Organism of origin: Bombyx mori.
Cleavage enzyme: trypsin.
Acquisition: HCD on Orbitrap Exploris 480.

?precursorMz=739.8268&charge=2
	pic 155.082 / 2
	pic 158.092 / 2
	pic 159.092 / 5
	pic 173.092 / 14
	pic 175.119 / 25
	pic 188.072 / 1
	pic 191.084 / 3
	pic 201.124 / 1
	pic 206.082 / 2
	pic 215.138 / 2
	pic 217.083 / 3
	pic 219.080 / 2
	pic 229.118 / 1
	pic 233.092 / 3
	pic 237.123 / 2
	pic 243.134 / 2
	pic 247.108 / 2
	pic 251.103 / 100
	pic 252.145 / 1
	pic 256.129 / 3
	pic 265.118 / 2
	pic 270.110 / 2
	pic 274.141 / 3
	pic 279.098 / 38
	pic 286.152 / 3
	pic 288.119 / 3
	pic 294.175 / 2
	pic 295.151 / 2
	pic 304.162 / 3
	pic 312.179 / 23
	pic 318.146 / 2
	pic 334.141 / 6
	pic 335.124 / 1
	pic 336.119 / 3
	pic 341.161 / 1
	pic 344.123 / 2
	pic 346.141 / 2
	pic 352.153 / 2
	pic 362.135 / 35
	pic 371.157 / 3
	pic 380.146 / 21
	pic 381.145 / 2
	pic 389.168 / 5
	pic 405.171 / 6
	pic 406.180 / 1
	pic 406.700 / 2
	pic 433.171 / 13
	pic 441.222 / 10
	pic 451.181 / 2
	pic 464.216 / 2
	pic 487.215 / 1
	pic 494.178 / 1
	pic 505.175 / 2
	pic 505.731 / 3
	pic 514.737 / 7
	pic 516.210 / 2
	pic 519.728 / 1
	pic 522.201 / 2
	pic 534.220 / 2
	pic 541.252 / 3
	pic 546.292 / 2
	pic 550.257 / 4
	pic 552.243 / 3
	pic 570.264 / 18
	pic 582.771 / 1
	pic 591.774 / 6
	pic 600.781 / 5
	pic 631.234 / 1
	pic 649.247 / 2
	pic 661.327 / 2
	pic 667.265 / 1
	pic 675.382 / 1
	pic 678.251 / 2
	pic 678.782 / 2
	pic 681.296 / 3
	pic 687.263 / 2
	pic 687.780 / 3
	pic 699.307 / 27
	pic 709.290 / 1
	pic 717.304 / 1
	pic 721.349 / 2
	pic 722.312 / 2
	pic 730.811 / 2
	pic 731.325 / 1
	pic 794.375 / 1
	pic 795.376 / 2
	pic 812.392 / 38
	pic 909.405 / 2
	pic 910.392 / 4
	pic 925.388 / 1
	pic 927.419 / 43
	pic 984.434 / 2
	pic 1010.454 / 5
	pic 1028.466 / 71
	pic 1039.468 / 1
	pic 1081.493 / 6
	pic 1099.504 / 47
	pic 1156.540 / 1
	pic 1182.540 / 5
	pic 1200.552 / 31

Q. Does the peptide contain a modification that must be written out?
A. No.

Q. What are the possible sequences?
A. {"DYTATDLEEEHR": "99%"}

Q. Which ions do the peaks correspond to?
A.
| m/z | ion |
|---|---|
| 175.12 | y1 |
| 312.18 | y2 |
| 441.22 | y3 |
| 570.26 | y4 |
| 699.31 | y5 |
| 812.39 | y6 |
| 406.70 | y6^2+ |
| 927.42 | y7 |
| 464.22 | y7^2+ |
| 1028.47 | y8 |
| 514.74 | y8^2+ |
| 1099.50 | y9 |
| 550.26 | y9^2+ |
| 1200.55 | y10 |
| 600.78 | y10^2+ |
| 279.10 | b2 |
| 380.15 | b3 |
| 451.18 | b4 |
| 667.27 | b6 |
| 158.09 | y1-NH3 |
| 295.15 | y2-NH3 |
| 681.30 | y5-H2O |
| 794.38 | y6-H2O |
| 909.41 | y7-H2O |
| 910.39 | y7-NH3 |
| 1010.45 | y8-H2O |
| 505.73 | y8-H2O^2+ |
| 1081.49 | y9-H2O |
| 541.25 | y9-H2O^2+ |
| 1182.54 | y10-H2O |
| 591.77 | y10-H2O^2+ |
| 362.14 | b3-H2O |
| 433.17 | b4-H2O |
| 534.22 | b5-H2O |
| 649.25 | b6-H2O |
| 251.10 | a2 |
| 352.15 | a3 |
| 155.08 | int TA-H2O |
| 173.09 | int TA |
| 201.12 | int DL-CO |
| 215.14 | int LE-CO |
| 217.08 | int TD |
| 229.12 | int DL |
| 237.12 | int YT-CO |
| 243.13 | int LE |
| 247.11 | int YT-H2O |
| 256.13 | int TAT-H2O |
| 265.12 | int YT |
| 270.11 | int ATD-H2O |
| 274.14 | int TAT |
| 288.12 | int ATD |
| 389.17 | int TATD |